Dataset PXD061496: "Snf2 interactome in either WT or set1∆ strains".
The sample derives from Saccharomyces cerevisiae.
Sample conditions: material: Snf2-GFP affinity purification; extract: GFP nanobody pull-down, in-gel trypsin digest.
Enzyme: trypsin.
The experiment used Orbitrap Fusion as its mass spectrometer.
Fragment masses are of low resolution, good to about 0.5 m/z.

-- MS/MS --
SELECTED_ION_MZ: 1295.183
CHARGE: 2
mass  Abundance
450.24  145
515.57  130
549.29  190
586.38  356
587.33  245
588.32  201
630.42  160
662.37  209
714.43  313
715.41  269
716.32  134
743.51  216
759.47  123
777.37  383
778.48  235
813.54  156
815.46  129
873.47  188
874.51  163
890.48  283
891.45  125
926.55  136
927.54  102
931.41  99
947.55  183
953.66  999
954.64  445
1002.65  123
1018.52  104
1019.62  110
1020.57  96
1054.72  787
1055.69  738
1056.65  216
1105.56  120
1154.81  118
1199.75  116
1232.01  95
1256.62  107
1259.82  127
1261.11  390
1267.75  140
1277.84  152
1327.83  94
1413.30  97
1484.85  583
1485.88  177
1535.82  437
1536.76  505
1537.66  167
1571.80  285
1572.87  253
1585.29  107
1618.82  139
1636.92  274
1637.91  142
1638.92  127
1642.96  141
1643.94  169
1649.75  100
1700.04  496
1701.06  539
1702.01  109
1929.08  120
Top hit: [Carbamidomethyl]-SSAFVIDIGASGC[Carbamidomethyl]NVTPIIDGIVVK 70% or none of these 30%
Precursor neutral mass: 2588.351 Da
Explained peaks: 450.24: b4, 549.29: b5, 630.42: y6, 662.37: b6, 714.43: y13²⁺, 743.51: y7, 759.47: b7-H2O, 777.37: b7, 778.48: b7 13C, 873.47: b8-NH3, 890.48: b8, 891.45: b8 13C, 947.55: b9, 953.66: y9, 954.64: y9 13C, 1018.52: b10, 1054.72: y10, 1105.56: b11, 1267.75: y12, 1484.85: y14, 1485.88: y14 13C, 1535.82: b15, 1536.76: b15 13C, 1571.80: y15, 1572.87: y15 13C, 1618.82: b16-H2O, 1636.92: b16, 1637.91: b16 13C, 1642.96: y16, 1643.94: y16 13C, 1700.04: y17, 1701.06: y17 13C